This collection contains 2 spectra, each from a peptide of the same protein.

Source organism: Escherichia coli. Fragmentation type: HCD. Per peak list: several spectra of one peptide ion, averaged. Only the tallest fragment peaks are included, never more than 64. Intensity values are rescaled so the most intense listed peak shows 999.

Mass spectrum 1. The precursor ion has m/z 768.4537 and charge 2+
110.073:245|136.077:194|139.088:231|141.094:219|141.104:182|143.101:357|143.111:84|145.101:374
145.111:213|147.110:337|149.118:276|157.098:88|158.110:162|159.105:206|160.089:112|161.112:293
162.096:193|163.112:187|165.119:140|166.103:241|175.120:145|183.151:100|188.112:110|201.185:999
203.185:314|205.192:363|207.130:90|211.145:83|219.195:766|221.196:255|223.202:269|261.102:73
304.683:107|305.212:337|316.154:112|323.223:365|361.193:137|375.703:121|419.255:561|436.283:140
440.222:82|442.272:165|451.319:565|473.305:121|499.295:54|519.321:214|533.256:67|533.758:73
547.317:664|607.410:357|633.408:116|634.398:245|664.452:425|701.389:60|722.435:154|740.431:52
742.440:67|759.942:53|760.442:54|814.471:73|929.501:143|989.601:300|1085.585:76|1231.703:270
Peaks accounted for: 305.21 -> intact tag, 419.26 -> b1, 451.32 -> y1, 519.32 -> a2, 547.32 -> b2, 607.41 -> y3, 701.39 -> b4, 722.44 -> y4, 759.94 -> parent-NH3^2, 760.44 -> parent-NH3^2 iso1, 814.47 -> b5, 929.50 -> b6, 989.60 -> y7, 1085.59 -> b8
Likeliest peptide: (itraq8)-NQPGIN(deam)GVK(itraq8)
P(correct): 99%

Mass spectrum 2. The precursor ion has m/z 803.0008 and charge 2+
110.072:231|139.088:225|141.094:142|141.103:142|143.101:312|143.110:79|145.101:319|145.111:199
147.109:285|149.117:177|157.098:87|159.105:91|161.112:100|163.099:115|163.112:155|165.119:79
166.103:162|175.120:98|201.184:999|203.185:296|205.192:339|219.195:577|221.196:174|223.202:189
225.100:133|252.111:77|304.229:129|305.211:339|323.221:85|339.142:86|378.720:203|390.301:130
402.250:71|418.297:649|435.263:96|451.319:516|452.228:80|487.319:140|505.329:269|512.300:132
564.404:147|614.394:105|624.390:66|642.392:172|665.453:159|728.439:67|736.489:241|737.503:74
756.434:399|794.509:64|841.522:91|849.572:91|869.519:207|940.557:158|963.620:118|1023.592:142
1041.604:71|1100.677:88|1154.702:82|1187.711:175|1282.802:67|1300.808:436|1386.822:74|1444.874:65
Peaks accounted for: 110.07 -> Imm-H, 225.10 -> internal-SH, 252.11 -> internal-HN, 305.21 -> intact tag, 339.14 -> internal-SHN, 378.72 -> b4^2, 390.30 -> a1, 418.30 -> b1, 435.26 -> b5^2, 451.32 -> y1, 452.23 -> internal-SHNI, 487.32 -> b2-H2O, 505.33 -> b2, 512.30 -> b7-H2O^2, 564.40 -> y2, 614.39 -> a3, 642.39 -> b3, 665.45 -> y3, 728.44 -> a4, 736.49 -> y4, 737.50 -> y4 iso1, 756.43 -> b4, 841.52 -> a5, 849.57 -> y5, 869.52 -> b5, 940.56 -> b6, 963.62 -> y6, 1023.59 -> b7-H2O, 1041.60 -> b7, 1100.68 -> y7, 1187.71 -> y8
Likeliest peptide: (itraq8)-LSHNIATLK(itraq8)
P(correct): 99%

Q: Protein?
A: Iron-sulfur cluster carrier protein (mrp, P0AF08).

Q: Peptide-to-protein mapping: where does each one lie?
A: LSHNIATLK (87-95), NQPGINGVK (99-107).

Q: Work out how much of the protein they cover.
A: 18 of 369 residues; coverage 5%.